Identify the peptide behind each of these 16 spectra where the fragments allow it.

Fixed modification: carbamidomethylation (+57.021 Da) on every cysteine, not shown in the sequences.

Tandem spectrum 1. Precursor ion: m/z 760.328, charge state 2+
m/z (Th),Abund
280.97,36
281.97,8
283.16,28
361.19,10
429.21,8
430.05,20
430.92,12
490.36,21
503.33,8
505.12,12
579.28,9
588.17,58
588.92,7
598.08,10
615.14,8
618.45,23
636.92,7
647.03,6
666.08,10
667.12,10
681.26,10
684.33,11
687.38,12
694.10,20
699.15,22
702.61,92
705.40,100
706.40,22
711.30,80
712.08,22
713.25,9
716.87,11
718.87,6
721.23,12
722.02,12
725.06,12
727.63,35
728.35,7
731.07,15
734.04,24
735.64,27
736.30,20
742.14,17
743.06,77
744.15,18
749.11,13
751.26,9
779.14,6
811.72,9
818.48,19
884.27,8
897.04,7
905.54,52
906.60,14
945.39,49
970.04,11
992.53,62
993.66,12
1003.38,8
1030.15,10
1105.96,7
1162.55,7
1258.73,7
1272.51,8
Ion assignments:
| m/z | ion |
|---|---|
| 361.19 | y3 |
| 490.36 | y4 |
| 618.45 | y5 |
| 705.40 | y6 |
| 818.48 | y7 |
| 905.54 | y8 |
| 992.53 | y9 |
| 1272.51 | y11 |
| 636.92 | y11++ |
| 615.14 | b5 |
| 1258.73 | b11 |
| 687.38 | y6-H2O |
| 588.17 | y11-H3PO4++ |
| 684.33 | b6-H2O |
| 884.27 | b8-H2O |
| 711.30 | prec-H3PO4++ |
| 751.26 | prec-H2O++ |
| 706.40 | y6 isotope |
| 906.60 | y8 isotope |
| 993.66 | y9 isotope |
Interpretation: CSS(+79.97)LSSLSQEVSR, probability 85%; alternatively CS(+79.97)SLSSLSQEVSR, probability 15%
The site of the modification is ambiguous.
Intensity explained: 41% | Protein's organism: Mus musculus

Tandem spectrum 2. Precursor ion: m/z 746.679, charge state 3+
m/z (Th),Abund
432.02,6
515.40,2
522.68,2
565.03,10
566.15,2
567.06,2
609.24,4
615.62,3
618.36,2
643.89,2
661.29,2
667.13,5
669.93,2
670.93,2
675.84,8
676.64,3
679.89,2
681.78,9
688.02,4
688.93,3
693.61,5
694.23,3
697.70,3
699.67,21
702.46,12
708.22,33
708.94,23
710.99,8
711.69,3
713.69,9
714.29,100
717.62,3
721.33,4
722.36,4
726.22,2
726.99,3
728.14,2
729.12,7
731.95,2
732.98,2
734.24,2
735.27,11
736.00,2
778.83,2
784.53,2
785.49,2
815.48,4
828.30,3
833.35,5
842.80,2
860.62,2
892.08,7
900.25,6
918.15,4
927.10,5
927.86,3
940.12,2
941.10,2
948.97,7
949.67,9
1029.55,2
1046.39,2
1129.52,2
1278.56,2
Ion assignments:
| m/z | ion |
|---|---|
| 609.24 | y5 |
| 1029.55 | y8 |
| 784.53 | y13++ |
| 892.08 | y15++ |
| 949.67 | y16++ |
| 708.94 | y18+++ |
| 1278.56 | b12-H3PO4 |
| 948.97 | b17-H3PO4++ |
| 714.29 | prec-H3PO4+++ |
Interpretation: NPEDKSPQLSLS(+79.97)PRPTS(+79.97)PK, probability 90%; alternatively NPEDKSPQLSLS(+79.97)PRPT(+79.97)SPK, probability 5%
The site of the modification is ambiguous.
Intensity explained: 38% | Protein's organism: Mus musculus

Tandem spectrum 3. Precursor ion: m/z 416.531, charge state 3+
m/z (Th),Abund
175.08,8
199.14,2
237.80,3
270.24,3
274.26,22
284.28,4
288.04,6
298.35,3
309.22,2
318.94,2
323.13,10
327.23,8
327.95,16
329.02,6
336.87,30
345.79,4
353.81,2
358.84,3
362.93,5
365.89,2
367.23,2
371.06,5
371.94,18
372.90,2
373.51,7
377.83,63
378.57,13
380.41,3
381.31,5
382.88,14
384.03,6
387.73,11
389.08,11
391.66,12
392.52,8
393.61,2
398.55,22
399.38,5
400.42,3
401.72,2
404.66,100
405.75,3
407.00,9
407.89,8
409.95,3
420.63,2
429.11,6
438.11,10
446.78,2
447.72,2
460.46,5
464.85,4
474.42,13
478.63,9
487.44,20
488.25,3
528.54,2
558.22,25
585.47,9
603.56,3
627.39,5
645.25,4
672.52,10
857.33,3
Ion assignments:
| m/z | ion |
|---|---|
| 175.08 | y1 |
| 274.26 | y2 |
| 474.42 | y4 |
| 345.79 | y6++ |
| 381.31 | y7++ |
| 558.22 | b4 |
| 645.25 | b5 |
| 323.13 | b5++ |
| 387.73 | b6++ |
| 438.11 | b7++ |
| 336.87 | y6-H2O++ |
| 389.08 | b7-H3PO4++ or b3-H3PO4 |
| 487.44 | b3 or b8++ |
Interpretation: RS(+79.97)YASETVVR, probability 60%; alternatively RSYAS(+79.97)ETVVR, probability 30%; alternatively RSY(+79.97)ASETVVR, probability 5%
The site of the modification is ambiguous.
Protein's organism: Mus musculus

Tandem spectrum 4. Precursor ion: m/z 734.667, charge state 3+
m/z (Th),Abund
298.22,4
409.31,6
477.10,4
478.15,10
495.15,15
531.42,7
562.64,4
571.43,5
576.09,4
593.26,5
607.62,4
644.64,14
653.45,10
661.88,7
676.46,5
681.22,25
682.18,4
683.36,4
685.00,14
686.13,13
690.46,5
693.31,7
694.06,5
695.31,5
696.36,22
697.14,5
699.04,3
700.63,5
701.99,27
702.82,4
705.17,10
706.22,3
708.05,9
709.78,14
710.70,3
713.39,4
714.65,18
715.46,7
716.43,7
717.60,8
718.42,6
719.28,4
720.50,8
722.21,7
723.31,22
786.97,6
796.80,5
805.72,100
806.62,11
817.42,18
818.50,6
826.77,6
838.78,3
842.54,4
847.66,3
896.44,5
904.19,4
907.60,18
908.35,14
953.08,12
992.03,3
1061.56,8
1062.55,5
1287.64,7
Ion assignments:
| m/z | ion |
|---|---|
| 720.50 | y7 |
| 1061.56 | y10 |
| 805.72 | y15++ |
| 953.08 | y17++ |
| 298.22 | b2 |
| 593.26 | b4 |
| 904.19 | y17-H3PO4++ |
| 653.45 | b18-H3PO4+++ |
| 495.15 | b4-H3PO4 or b12+++ |
| 644.64 | y12++ or b11-H3PO4++ |
| 817.42 | y8 or b7-H3PO4 |
| 701.99 | prec-H3PO4+++ |
| 1062.55 | y10 isotope |
Interpretation: CHNT(+79.97)PPKPEPFPFGPSGQK, probability 90%
Intensity explained: 37% | Protein's organism: Mus musculus

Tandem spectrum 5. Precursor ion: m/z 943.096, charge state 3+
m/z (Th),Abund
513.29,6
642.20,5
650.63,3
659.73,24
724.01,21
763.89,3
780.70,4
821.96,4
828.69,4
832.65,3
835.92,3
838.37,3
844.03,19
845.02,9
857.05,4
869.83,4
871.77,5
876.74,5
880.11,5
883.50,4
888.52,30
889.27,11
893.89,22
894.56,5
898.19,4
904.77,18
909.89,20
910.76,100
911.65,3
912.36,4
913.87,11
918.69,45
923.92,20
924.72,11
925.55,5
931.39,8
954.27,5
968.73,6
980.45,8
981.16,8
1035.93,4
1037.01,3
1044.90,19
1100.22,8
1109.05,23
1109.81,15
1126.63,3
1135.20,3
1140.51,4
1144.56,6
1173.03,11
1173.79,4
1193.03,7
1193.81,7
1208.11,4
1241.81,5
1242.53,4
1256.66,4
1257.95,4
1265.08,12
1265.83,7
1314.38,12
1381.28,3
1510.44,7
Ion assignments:
| m/z | ion |
|---|---|
| 659.73 | y11++ |
| 724.01 | y12++ |
| 780.70 | y13++ |
| 888.52 | y15++ |
| 923.92 | y16++ |
| 980.45 | y17++ |
| 1044.90 | y18++ |
| 1109.05 | y19++ |
| 1144.56 | y20++ |
| 1173.03 | y21++ |
| 1256.66 | y22++ |
| 1314.38 | y23++ |
| 1265.08 | y23-H3PO4++ |
| 844.03 | y23-H3PO4+++ |
| 513.29 | b6-H3PO4 |
| 883.50 | b9-H3PO4 |
| 954.27 | b10-H3PO4 |
| 910.76 | prec-H3PO4+++ |
Interpretation: AEDS(+79.97)GAEQLASEIEPSREESWVSIK, probability 99%
Intensity explained: 49% | Protein's organism: Mus musculus

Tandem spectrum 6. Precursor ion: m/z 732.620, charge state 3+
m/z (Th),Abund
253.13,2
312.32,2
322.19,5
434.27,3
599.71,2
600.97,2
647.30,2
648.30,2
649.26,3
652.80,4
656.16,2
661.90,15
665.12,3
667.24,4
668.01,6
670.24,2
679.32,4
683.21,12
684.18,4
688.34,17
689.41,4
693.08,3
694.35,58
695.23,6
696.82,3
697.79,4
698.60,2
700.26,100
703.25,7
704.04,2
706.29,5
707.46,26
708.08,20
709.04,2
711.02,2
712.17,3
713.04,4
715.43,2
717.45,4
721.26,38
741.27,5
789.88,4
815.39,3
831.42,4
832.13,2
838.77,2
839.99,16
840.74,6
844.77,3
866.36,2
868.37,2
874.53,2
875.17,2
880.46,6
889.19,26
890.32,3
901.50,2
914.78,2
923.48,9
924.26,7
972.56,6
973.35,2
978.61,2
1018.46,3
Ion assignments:
| m/z | ion |
|---|---|
| 703.25 | y4 |
| 648.30 | y9++ |
| 697.79 | y10++ |
| 741.27 | y11++ |
| 789.88 | y12++ |
| 889.19 | y14++ |
| 972.56 | y15++ |
| 694.35 | y16+++ |
| 253.13 | b2 |
| 715.43 | b6 |
| 901.50 | b8 |
| 683.21 | b12++ |
| 923.48 | y15-H3PO4++ |
| 661.90 | y16-H3PO4+++ |
| 322.19 | b3-H3PO4 |
| 700.26 | prec-H3PO4+++ |
Interpretation: DHS(+79.97)PTPSVFNSDEERY(+79.97)R, probability 50%; alternatively DHS(+79.97)PTPSVFNS(+79.97)DEERYR, probability 40%
The site of the modification is ambiguous.
Protein's organism: Mus musculus

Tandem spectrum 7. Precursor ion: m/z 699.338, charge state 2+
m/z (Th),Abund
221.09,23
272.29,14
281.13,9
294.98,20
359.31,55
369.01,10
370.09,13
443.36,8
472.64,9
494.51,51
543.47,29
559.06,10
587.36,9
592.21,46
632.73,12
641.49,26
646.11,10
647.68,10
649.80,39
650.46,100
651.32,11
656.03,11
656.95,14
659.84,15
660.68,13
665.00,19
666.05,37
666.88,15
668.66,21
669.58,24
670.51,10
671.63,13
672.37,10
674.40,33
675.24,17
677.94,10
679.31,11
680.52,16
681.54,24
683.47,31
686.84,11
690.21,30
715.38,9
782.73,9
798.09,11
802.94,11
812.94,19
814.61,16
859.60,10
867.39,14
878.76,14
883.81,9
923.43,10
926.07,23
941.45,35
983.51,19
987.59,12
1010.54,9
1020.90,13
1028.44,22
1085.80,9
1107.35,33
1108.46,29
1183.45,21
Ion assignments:
| m/z | ion |
|---|---|
| 272.29 | y2 |
| 359.31 | y3 |
| 587.36 | y5 |
| 715.38 | y6 |
| 983.51 | y8 |
| 1183.45 | y10 |
| 592.21 | y10++ |
| 683.47 | b6 |
| 941.45 | b9-H3PO4 |
| 650.46 | prec-H3PO4++ |
Interpretation: TLSIS(+79.97)TQDLSPR, probability 80%; alternatively TLSIST(+79.97)QDLSPR, probability 15%
The site of the modification is ambiguous.
Protein's organism: Mus musculus

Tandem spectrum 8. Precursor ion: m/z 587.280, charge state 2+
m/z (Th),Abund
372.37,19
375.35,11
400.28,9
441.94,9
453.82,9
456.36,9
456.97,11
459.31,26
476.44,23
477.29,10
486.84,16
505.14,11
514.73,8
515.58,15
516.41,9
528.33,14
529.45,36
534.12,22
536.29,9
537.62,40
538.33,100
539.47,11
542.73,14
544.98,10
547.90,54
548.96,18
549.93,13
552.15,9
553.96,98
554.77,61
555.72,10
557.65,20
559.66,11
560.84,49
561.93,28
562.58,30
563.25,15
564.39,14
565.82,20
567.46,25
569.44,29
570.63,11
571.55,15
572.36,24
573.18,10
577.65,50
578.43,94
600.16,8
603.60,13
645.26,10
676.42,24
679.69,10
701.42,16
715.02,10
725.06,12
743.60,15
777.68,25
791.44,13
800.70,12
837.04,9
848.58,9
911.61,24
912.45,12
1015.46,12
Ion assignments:
| m/z | ion |
|---|---|
| 375.35 | y3 |
| 476.44 | y4 |
| 676.42 | y6 |
| 777.68 | y7 |
| 848.58 | y8 |
| 1015.46 | y9 |
| 400.28 | b5-H3PO4 |
| 701.42 | b8-H3PO4 |
| 538.33 | prec-H3PO4++ |
| 578.43 | prec-H2O++ |
Interpretation: SAS(+79.97)ATSLTLSR, probability 60%; alternatively S(+79.97)ASATSLTLSR, probability 35%
The site of the modification is ambiguous.
Protein's organism: Mus musculus

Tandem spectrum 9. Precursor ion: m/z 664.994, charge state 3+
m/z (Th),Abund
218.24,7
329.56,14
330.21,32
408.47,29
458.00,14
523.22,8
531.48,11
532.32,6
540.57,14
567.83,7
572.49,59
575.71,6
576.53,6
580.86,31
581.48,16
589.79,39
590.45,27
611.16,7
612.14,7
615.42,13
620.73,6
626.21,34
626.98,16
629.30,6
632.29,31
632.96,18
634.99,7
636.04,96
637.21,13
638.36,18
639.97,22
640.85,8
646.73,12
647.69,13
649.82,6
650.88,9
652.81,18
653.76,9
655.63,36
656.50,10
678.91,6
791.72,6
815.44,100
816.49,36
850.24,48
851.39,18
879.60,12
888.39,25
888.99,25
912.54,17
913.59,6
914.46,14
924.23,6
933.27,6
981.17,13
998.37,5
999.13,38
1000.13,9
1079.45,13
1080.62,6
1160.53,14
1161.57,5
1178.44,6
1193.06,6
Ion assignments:
| m/z | ion |
|---|---|
| 590.45 | y6 |
| 815.44 | y8 |
| 408.47 | y8++ |
| 914.46 | y9 |
| 458.00 | y9++ |
| 572.49 | y11++ |
| 636.04 | y18+++ |
| 850.24 | b8 |
| 1079.45 | b10 |
| 540.57 | b10++ |
| 1178.44 | b11 |
| 589.79 | b11++ |
| 888.39 | b17++ |
| 924.23 | b18++ |
| 330.21 | y3-NH3 |
| 531.48 | b10-H2O++ |
| 1160.53 | b11-H2O |
| 580.86 | b11-H2O++ |
| 629.30 | b12-H2O++ |
| 879.60 | b17-H2O++ |
| 638.36 | b6 or b12++ |
| 632.29 | prec-H3PO4+++ |
| 816.49 | y8 isotope |
| 851.39 | b8 isotope |
Interpretation: SASS(+79.97)PKPDTKVPQATAEAK, probability 50%; alternatively S(+79.97)ASSPKPDTKVPQATAEAK, probability 20%; alternatively SAS(+79.97)SPKPDTKVPQATAEAK, probability 15%
The site of the modification is ambiguous.
Protein's organism: Mus musculus

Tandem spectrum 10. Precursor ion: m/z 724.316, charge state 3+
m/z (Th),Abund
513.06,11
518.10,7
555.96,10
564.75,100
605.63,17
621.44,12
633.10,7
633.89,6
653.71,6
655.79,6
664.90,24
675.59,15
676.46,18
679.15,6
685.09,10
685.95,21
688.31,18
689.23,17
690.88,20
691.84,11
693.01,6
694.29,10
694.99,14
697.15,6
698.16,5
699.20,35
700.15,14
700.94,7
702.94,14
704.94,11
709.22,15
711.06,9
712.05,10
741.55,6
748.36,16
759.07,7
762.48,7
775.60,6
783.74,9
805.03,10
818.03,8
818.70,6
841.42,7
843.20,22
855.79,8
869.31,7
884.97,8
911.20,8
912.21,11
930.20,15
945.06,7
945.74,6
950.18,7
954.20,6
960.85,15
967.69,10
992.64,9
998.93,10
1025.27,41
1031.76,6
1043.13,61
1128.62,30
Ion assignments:
| m/z | ion |
|---|---|
| 676.46 | y6 |
| 1031.76 | y10 |
| 1128.62 | y11 |
| 564.75 | y11++ |
| 621.44 | y12++ |
| 664.90 | y13++ |
| 843.20 | b7 |
| 930.20 | b8 |
| 1043.13 | b9 |
| 699.20 | b13++ |
| 748.36 | b14++ |
| 783.74 | b15++ |
| 884.97 | b17++ |
| 998.93 | b19++ |
| 1025.27 | b9-H2O |
| 950.18 | b19-H3PO4++ |
Interpretation: ACSDS(+79.97)LESIPAGQVASDDLR, probability 65%; alternatively ACS(+79.97)DSLESIPAGQVASDDLR, probability 35%
The site of the modification is ambiguous.
Protein's organism: Mus musculus

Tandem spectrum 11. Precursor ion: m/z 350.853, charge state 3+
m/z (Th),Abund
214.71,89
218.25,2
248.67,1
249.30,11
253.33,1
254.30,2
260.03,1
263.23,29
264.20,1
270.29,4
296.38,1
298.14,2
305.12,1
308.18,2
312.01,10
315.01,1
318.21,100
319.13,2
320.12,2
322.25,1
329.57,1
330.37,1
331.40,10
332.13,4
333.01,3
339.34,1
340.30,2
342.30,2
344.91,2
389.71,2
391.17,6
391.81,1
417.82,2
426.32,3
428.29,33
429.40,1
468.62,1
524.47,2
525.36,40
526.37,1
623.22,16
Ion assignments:
| m/z | ion |
|---|---|
| 331.40 | y3 |
| 428.29 | y4 |
| 214.71 | y4++ |
| 391.17 | y7++ |
| 270.29 | b2 |
| 524.47 | b4 |
| 623.22 | b5 |
| 426.32 | b4-H3PO4 |
| 525.36 | b5-H3PO4 |
| 312.01 | b6-H3PO4++ |
| 318.21 | prec-H3PO4+++ |
| 429.40 | y4 isotope |
| 526.37 | b5-H3PO4 isotope |
Interpretation: LRS(+79.97)SVPGVR, probability 80%; alternatively LRSS(+79.97)VPGVR, probability 20%
The site of the modification is ambiguous.
Protein's organism: Mus musculus

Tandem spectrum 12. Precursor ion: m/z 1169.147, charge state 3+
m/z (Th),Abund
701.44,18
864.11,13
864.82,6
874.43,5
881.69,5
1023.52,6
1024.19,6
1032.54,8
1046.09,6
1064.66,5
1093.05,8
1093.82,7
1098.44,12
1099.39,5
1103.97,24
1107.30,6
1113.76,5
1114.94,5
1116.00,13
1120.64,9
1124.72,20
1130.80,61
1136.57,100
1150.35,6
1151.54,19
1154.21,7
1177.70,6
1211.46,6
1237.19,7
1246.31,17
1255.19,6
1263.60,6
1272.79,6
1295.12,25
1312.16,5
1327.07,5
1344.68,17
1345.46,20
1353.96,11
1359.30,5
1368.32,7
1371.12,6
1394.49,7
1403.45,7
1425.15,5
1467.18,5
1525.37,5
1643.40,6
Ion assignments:
| m/z | ion |
|---|---|
| 701.44 | y6 |
| 1177.70 | y10 |
| 1344.68 | y11 |
| 1113.76 | y19++ |
| 1295.12 | y22++ |
| 864.11 | y22+++ |
| 1425.15 | y24++ |
| 1046.09 | b18++ |
| 881.69 | y16-H3PO4++ |
| 1064.66 | y19-H3PO4++ |
| 1246.31 | y22-H3PO4++ |
| 1263.60 | b11-NH3 |
| 1032.54 | b19-H3PO4++ |
| 1116.00 | b20-H3PO4++ |
| 1272.79 | b23-H3PO4++ |
| 1353.96 | b24-H3PO4++ |
| 1467.18 | b26-H3PO4++ |
| 1136.57 | prec-H3PO4+++ |
Interpretation: NLNNSNLFS(+79.97)PVNHDSEDLAS(+79.97)PSEYPENGER, probability 85%; alternatively NLNNSNLFS(+79.97)PVNHDSEDLASPS(+79.97)EYPENGER, probability 10%
The site of the modification is ambiguous.
Intensity explained: 47% | Protein's organism: Mus musculus

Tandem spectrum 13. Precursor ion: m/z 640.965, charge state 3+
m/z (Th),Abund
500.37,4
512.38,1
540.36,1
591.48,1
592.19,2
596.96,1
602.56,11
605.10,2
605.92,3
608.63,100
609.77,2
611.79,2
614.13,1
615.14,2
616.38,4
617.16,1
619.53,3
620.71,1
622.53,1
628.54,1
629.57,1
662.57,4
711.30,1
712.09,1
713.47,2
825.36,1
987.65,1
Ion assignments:
| m/z | ion |
|---|---|
| 500.37 | y4 |
| 713.47 | y12++ |
| 592.19 | b5-H2O |
| 605.10 | b11-H3PO4++ |
| 662.57 | b12-H3PO4++ |
| 608.63 | prec-H3PO4+++ |
Interpretation: RTAS(+79.97)NPKVENEDEPVR, probability 60%; alternatively RT(+79.97)ASNPKVENEDEPVR, probability 30%
The site of the modification is ambiguous.
Protein's organism: Mus musculus

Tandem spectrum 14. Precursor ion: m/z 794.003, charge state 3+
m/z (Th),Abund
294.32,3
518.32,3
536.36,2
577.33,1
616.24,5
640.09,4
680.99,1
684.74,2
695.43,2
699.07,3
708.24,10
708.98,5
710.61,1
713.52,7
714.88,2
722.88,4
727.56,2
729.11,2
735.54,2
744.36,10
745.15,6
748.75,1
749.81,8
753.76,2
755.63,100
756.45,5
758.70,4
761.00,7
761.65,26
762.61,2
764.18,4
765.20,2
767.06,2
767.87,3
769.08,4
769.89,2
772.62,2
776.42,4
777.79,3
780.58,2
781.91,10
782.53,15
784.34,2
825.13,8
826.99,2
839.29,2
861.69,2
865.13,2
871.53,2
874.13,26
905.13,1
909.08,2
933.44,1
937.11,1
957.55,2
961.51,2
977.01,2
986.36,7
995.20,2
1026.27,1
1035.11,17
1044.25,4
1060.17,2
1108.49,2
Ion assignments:
| m/z | ion |
|---|---|
| 294.32 | y2 |
| 839.29 | y7 |
| 986.36 | y8 |
| 699.07 | y11++ |
| 957.55 | y15++ |
| 776.42 | y13-H3PO4++ |
| 977.01 | y16-H3PO4++ |
| 616.24 | b5-H2O |
| 1035.11 | b17-H2O++ |
| 874.13 | y14++ or b15-H3PO4++ |
| 761.65 | prec-H3PO4+++ |
Interpretation: ELSHS(+79.97)PPRENS(+79.97)FESSLEFK, probability 60%; alternatively ELS(+79.97)HSPPRENS(+79.97)FESSLEFK, probability 10%; alternatively ELSHS(+79.97)PPRENSFESS(+79.97)LEFK, probability 10%
The site of the modification is ambiguous.
Protein's organism: Mus musculus

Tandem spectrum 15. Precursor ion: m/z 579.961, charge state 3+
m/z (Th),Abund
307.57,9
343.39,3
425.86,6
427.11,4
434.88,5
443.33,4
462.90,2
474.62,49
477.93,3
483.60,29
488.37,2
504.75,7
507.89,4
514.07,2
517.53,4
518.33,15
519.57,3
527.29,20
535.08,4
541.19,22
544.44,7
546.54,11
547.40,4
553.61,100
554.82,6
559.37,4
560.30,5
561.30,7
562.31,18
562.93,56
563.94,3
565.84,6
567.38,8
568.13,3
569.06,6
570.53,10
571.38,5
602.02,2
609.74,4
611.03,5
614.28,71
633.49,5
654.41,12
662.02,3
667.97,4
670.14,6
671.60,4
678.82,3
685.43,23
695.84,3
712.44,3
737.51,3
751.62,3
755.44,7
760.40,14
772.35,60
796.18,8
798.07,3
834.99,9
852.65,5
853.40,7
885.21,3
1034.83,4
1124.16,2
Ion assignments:
| m/z | ion |
|---|---|
| 614.28 | y6 |
| 307.57 | y6++ |
| 685.43 | y7 |
| 772.35 | y8 |
| 443.33 | y9++ |
| 853.40 | b8 |
| 483.60 | b9++ |
| 527.29 | b10++ |
| 562.93 | b11++ |
| 654.41 | b7-H3PO4 |
| 474.62 | b9-H2O++ |
| 518.33 | b10-H2O++ |
| 553.61 | b11-H2O++ |
| 562.31 | b12-H3PO4++ |
Interpretation: S(+79.97)LSSPTVTLSAPLEGAK, probability 40%; alternatively SLSS(+79.97)PTVTLSAPLEGAK, probability 35%; alternatively SLS(+79.97)SPTVTLSAPLEGAK, probability 10%
The site of the modification is ambiguous.
Protein's organism: Mus musculus

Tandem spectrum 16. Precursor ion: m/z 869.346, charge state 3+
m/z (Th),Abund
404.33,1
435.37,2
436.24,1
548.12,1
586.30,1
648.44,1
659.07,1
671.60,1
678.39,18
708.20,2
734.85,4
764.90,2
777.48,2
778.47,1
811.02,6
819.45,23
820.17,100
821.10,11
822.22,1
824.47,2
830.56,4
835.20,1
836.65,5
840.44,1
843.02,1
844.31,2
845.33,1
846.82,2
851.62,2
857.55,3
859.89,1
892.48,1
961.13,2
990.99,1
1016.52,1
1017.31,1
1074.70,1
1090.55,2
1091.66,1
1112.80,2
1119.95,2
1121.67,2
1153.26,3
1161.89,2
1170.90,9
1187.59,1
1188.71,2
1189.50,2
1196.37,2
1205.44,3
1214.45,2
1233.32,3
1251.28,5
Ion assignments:
| m/z | ion |
|---|---|
| 678.39 | y13++ |
| 734.85 | y14++ |
| 857.55 | y17++ |
| 1251.28 | b11 |
| 1121.67 | b21++ |
| 1170.90 | b22++ |
| 1233.32 | b11-H2O |
| 1161.89 | b22-H2O++ |
| 1205.44 | b23-H2O++ |
Interpretation: TLS(+79.97)QS(+79.97)SESGTLPSGPPGHTMEVSC, probability 25%; alternatively TLS(+79.97)QSS(+79.97)ESGTLPSGPPGHTMEVSC, probability 20%; alternatively TLS(+79.97)QSSES(+79.97)GTLPSGPPGHTMEVSC, probability 10%; alternatively TLSQS(+79.97)S(+79.97)ESGTLPSGPPGHTMEVSC, probability 5%
The site of the modification is ambiguous.

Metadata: The sample was prepared from Mus musculus. Proteins extracted from secondary neurospheres, digested, phosphopeptides enriched by HAMMOC (hydroxy acid-modified metal oxide chromatography), label-free nanoLC-MS/MS on LTQ Orbitrap, Mascot search, phosphopeptide peak areas clustered. The proteins were cleaved with trypsin. Mass spectrometer: LTQ Orbitrap. Fragment m/z values are accurate only to about 0.5.